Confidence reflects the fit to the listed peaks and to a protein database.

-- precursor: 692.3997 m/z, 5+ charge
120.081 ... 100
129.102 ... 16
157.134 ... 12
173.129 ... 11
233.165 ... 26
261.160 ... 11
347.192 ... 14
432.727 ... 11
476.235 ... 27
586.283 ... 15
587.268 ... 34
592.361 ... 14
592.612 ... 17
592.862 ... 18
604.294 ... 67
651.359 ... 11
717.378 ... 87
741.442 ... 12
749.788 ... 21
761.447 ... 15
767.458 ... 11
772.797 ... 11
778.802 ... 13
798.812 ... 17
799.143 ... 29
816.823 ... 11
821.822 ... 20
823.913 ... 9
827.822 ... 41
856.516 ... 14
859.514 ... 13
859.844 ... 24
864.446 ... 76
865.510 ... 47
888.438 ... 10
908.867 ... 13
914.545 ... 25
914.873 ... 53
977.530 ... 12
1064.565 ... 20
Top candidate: ALTSKTNRRFVKKFVKTQLFSLFIQEAEK - 90%
Modifications: none
Chemical formula: C160H261N43O42
Error: +0.3 ppm
Backbone bonds with an ion: 9 of 28
Taxon: Homo sapiens
Ion assignments:
347.192  y3
476.235  y4
604.294  y5
717.378  y6
864.446  y7
432.727  y7^2+
977.530  y8
1064.565  y9
914.873  y22^3+
749.788  b19^3+
798.812  b20^3+
827.822  b21^3+
865.510  b22^3+
914.545  b23^3+
129.102  y1-18
586.283  y5-18
587.268  y5-17
157.134  a2
233.165  int(LF-28)
261.160  int(LF)
120.081  immonium F
799.143  b20^3+ iso1

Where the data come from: Species of origin: Homo sapiens. Proteins were subjected to digestion with trypsin. MS2 fragmentation method: HCD.